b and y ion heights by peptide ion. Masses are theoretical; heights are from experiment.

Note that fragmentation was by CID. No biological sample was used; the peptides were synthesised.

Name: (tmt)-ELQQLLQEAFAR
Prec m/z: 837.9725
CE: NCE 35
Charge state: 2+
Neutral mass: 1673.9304
n,peak_mz,abundance,ion
1,246.156,2,y2
2,359.213,58,b1
3,393.224,8,y3
4,464.262,72,y4
5,472.297,45,b2
6,593.304,24,y5
7,600.355,61,b3
8,721.363,36,y6
9,728.414,100,b4
10,834.447,2,y7
11,841.498,43,b5
12,947.531,50,y8
13,954.582,76,b6
14,1075.589,54,y9
15,1082.641,36,b7
16,1203.648,57,y10
17,1211.683,58,b8
18,1282.720,27,b9
19,1316.732,72,y11
20,1429.789,16,b10
21,1500.826,20,b11

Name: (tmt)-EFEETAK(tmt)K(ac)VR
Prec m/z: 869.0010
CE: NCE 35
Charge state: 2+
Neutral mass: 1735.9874
n,peak_mz,abundance,ion
1,274.187,1,y2
2,359.213,40,b1
3,436.798,2,y5²⁺
4,444.293,12,y3
5,487.321,15,y6²⁺
6,506.281,22,b2
7,551.843,32,y7²⁺
8,616.364,9,y8²⁺
9,635.324,68,b3
10,647.358,14,b7²⁺
11,689.898,100,y9²⁺
12,732.411,60,b8²⁺
13,764.366,51,b4
14,781.945,86,b9²⁺
15,801.551,21,y4
16,872.588,7,y5
17,936.451,17,b6
18,973.636,77,y6
19,1102.678,65,y7
20,1231.721,31,y8
21,1293.709,15,b7
22,1378.789,56,y9
23,1463.815,13,b8
24,1562.883,63,b9

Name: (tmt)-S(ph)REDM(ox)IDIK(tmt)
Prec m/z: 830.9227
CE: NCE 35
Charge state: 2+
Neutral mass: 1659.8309
n,peak_mz,abundance,ion
1,359.239,2,y4²⁺
2,376.276,25,y1
3,397.169,3,b1
4,472.691,2,b5²⁺
5,489.360,100,y2
6,490.270,20,y6²⁺
7,529.233,2,b6²⁺
8,553.270,2,b2
9,554.792,2,y7²⁺
10,586.746,5,b7²⁺
11,604.387,8,y3
12,632.842,4,y8²⁺
13,643.288,28,b8²⁺
14,682.312,2,b3
15,717.471,7,y4
16,797.339,27,b4
17,864.506,30,y5
18,944.375,2,b5
19,979.533,5,y6
20,1057.459,4,b6
21,1108.576,7,y7
22,1172.486,32,b7
23,1264.677,2,y8
24,1285.570,7,b8

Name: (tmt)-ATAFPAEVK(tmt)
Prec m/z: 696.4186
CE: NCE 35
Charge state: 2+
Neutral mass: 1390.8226
n,peak_mz,abundance,ion
1,301.207,10,b1
2,376.276,18,y1
3,402.255,13,b2
4,473.292,38,b3
5,475.344,23,y2
6,604.387,7,y3
7,620.361,67,b4
8,675.424,6,y4
9,717.413,2,b5
10,772.477,100,y5
11,788.450,5,b6
12,917.493,21,b7
13,919.545,33,y6
14,990.582,14,y7
15,1016.561,12,b8
16,1091.630,18,y8

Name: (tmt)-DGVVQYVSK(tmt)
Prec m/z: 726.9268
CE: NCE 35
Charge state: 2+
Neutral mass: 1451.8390
n,peak_mz,abundance,ion
1,345.197,42,b1
2,363.223,1,y4²⁺
3,376.276,90,y1
4,402.219,36,b2
5,427.253,2,y5²⁺
6,463.308,72,y2
7,476.787,6,y6²⁺
8,501.287,100,b3
9,526.321,6,y7²⁺
10,554.832,7,y8²⁺
11,562.376,65,y3
12,600.355,79,b4
13,728.414,11,b5
14,853.498,81,y5
15,891.477,64,b6
16,952.567,89,y6
17,990.546,60,b7
18,1051.635,11,y7
19,1077.578,23,b8
20,1108.656,53,y8

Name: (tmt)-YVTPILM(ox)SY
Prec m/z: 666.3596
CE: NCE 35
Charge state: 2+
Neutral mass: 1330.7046
n,peak_mz,abundance,ion
1,269.113,36,y2
2,393.234,4,b1
3,416.149,40,y3
4,492.302,22,b2
5,529.233,44,y4
6,593.350,80,b3
7,642.317,8,y5
8,739.370,68,y6
9,803.486,100,b5
10,840.417,16,y7
11,916.570,96,b6
12,939.486,4,y8
13,1063.606,78,b7
14,1150.638,4,b8

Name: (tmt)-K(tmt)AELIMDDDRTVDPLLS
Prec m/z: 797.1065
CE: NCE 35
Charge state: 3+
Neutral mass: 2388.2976
n,peak_mz,abundance,ion
1,394.258,10,b3²⁺
2,429.271,5,y4
3,450.761,10,y8²⁺
4,507.342,15,b5²⁺
5,572.862,7,b6²⁺
6,587.428,12,b1
7,630.375,17,b7²⁺
8,687.889,44,b8²⁺
9,688.822,7,y12²⁺
10,744.414,10,y7
11,745.364,15,y13²⁺
12,787.508,5,b3
13,873.977,2,b11²⁺
14,900.592,7,b4
15,901.946,5,y16²⁺
16,923.511,15,b12²⁺
17,981.024,100,b13²⁺
18,1015.542,7,y9
19,1029.551,7,b14²⁺
20,1086.093,85,b15²⁺
21,1130.569,5,y10
22,1142.635,2,b16²⁺
23,1245.596,2,y11
24,1374.770,2,b8
25,1376.636,2,y12